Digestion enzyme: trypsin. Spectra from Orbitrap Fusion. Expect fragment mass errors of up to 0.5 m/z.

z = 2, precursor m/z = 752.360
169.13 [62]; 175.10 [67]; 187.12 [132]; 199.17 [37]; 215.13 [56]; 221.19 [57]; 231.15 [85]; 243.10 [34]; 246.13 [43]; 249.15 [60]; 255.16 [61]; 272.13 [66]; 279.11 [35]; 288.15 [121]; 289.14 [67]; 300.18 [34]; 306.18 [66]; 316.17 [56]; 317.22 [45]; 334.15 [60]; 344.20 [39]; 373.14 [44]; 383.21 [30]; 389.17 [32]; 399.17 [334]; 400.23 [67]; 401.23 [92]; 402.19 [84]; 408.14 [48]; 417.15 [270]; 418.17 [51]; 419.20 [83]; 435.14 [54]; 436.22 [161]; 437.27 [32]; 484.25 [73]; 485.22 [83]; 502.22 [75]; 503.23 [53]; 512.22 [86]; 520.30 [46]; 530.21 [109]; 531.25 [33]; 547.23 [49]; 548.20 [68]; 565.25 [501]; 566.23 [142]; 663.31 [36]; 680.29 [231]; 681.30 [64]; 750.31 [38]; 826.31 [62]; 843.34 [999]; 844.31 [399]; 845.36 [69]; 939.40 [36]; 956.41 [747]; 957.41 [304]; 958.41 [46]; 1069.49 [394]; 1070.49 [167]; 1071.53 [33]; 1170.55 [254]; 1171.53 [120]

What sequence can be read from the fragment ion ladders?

A neutral mass of 1502.705 Da follows from the precursor at m/z 752.360 with charge 2+.

y series read C-terminus first; origin at water plus a proton (19.018):
y1 175.10: +156.08 = R
y2 289.14: +114.04 = N
y3 436.22: +147.08 = F
y4 565.25: +129.03 = E
y5 680.29: +115.04 = D
y6 843.34: +163.05 = Y
y7 956.41: +113.07 = L/I
y8 1069.49: +113.08 = L/I
y9 1170.55: +101.06 = T
Delta (MH+ - last y): 333.16 = possibly F + W, or M(+15.99) + W

Reading the b ions from the N-terminus, with a proton (1.007) as the start:
b 187.12: +186.11 = possibly W, or A + D, or E + G, or S + V
b 334.15: +147.03 = F
b 435.14: +100.99 = T

These steps get as far as [186.11]FTLLYDEFNR, leaving the gaps open. I and L are not distinguished.

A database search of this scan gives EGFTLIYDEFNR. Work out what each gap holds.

186.11 Da is EG, whose residues add up to 186.064.
The whole peptide comes to 1502.704 Da, against 1502.705 measured.

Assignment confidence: high
Assigned peaks: 843.34: y6, 956.41: y7, 565.25: y4, 844.31: y6 iso1, 1069.49: y8, 957.41: y7 iso1, 417.15: b4-H2O, 1170.55: y9, 680.29: y5, 1070.49: y8 iso1, 436.22: y3, 566.23: y4 iso1, 187.12: b2, 1171.53: y9 iso1, 530.21: b5-H2O, 419.20: y3-NH3, 289.14: y2, 175.10: y1, 272.13: y2-NH3, 306.18: a3, 681.30: y5 iso1, 826.31: y6-NH3, 169.13: b2-H2O, 334.15: b3, 316.17: b3-H2O, 435.14: b4, 547.23: y4-H2O, 520.30: a5, 663.31: y5-NH3, 437.27: y3 iso1